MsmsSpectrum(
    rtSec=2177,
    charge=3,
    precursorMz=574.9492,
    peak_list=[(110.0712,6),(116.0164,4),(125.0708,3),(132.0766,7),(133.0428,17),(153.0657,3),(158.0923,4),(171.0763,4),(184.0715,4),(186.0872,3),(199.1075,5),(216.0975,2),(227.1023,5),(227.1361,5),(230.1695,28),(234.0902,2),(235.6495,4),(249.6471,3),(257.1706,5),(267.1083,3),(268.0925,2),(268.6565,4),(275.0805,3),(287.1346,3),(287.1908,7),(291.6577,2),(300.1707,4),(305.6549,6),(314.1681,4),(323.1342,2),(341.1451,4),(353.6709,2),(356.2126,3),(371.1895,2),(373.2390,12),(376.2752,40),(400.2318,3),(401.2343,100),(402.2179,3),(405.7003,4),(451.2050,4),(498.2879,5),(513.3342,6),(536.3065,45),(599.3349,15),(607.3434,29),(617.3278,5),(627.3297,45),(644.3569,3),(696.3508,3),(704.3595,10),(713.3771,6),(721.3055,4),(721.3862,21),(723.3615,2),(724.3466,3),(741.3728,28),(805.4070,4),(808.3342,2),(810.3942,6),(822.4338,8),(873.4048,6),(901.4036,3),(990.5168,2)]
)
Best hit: [TMT6plex]-GNPENC[Carbamidomethyl]TNAC[Carbamidomethyl]K[TMT6plex]
Confidence: firm, 99%
Precursor mass error: +1.6 ppm; Matched intensity: 79%; Protein: IGF-II mRNA-binding protein, isoform L (Imp, M9NF14); Location: 195-205; Precursor neutral mass: 1721.826 Da; Peptide ends: one end was not made by the enzyme; Order not fixed by the main ion series: none
Peak labels: 133.0428 Imm-C(cam); 158.0923 int NA-CO; 186.0872 int NA; 199.1075 int PE-CO; 216.0975 int TN; 227.1023 int PE; 230.1695 tag ion; 268.6565 y2^2; 275.0805 int NC[Carbamidomethyl]; 287.1346 int TNA; 287.1908 b1; 323.1342 int NPE-H2O; 341.1451 int NPE; 373.2390 a2; 376.2752 y1; 401.2343 b2; 498.2879 b3; 536.3065 y2; 599.3349 a4; 607.3434 y3; 627.3297 b4; 704.3595 y4-NH3; 713.3771 a5; 721.3862 y4; 723.3615 b5-H2O; 724.3466 b5-NH3; 741.3728 b5; 805.4070 y5-NH3; 822.4338 y5; 873.4048 a6; 901.4036 b6

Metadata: Organism(s): Drosophila melanogaster. The digestion used trypsin. The instrument was Orbitrap Fusion, and the fragmentation method was HCD.